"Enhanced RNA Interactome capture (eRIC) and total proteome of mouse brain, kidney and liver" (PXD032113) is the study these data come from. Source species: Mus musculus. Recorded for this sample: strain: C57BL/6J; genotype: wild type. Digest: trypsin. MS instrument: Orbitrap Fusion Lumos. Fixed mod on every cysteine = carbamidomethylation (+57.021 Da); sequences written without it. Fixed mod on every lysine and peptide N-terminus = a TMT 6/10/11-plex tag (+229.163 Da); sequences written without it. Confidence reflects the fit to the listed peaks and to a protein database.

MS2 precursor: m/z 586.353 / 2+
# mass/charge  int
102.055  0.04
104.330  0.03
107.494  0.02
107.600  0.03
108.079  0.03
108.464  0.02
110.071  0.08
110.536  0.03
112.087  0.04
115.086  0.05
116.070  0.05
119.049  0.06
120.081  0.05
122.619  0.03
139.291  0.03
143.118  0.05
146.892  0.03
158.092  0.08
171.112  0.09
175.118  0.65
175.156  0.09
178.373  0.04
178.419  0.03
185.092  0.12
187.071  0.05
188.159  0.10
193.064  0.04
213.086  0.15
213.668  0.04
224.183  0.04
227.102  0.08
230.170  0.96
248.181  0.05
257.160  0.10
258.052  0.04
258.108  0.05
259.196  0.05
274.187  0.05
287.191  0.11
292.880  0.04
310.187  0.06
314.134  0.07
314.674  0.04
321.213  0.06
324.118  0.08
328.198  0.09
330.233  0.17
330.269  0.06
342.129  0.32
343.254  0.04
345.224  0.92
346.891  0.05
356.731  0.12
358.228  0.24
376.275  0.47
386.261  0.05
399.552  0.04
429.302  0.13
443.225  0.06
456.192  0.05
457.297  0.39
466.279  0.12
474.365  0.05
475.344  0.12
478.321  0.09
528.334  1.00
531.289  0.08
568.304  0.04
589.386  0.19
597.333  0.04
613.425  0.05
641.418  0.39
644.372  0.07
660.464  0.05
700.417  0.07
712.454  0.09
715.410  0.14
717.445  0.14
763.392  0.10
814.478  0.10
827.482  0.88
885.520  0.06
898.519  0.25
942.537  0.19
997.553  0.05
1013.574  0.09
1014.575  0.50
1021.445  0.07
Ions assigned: 528.334: b4, 230.170: whole tag, 345.224: y3, 827.482: b7, 175.118: y1, 457.297: b3, 641.418: b5, 898.519: b8, 358.228: b2, 330.233: a2, 715.410: y7, 429.302: a3, 287.191: b1, 257.160: y2-NH3, 814.478: y8, 171.112: int. AV, 328.198: y3-NH3, 712.454: b6, 158.092: y1-NH3, 531.289: y5, 644.372: y6, 443.225: y4-NH3, 885.520: y9, 259.196: a1, 274.187: y2, 187.071: int. AD, 613.425: a5, 258.108: int. ADA, 143.118: int. AV-CO, 112.087: immonium R-NH3
Interpretation: GAVAIADAVR
Confidence in the match: very high
Could also be: nothing close
PTMs: only the fixed ones
Intensity explained: 60%
Measured neutral mass: 1170.691 Da
Order taken from the database: none